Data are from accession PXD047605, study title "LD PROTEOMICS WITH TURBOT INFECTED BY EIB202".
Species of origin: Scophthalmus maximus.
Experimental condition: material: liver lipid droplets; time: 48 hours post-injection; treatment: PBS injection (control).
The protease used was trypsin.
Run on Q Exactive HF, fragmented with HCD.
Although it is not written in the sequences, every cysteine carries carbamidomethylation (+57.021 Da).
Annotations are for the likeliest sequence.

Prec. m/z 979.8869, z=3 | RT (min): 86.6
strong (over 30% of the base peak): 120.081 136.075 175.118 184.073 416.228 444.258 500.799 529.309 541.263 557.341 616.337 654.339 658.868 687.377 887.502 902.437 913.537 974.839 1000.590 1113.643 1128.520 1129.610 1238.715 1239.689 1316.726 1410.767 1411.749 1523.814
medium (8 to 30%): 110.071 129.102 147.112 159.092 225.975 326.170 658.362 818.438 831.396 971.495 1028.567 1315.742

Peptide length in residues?
It contains 29 residues.

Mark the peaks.
110.071 -> immonium H, 175.118 -> y1, 326.170 -> int(DPL), 444.258 -> b9++, 500.799 -> b10++, 529.309 -> y5, 557.341 -> b11++, 616.337 -> y6, 658.362 -> b13++, 658.868 -> b13++ isotope, 687.377 -> y7, 887.502 -> b9, 913.537 -> y9, 1000.590 -> b10, 1028.567 -> y10, 1238.715 -> y12, 1315.742 -> b13, 1316.726 -> y26++, 1410.767 -> y14, 1523.814 -> y15

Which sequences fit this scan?
AHPAQVVALILSDVIGDPLDLIASGPTVR (firm, 99%)

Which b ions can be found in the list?
b9, b10, b11 and b13.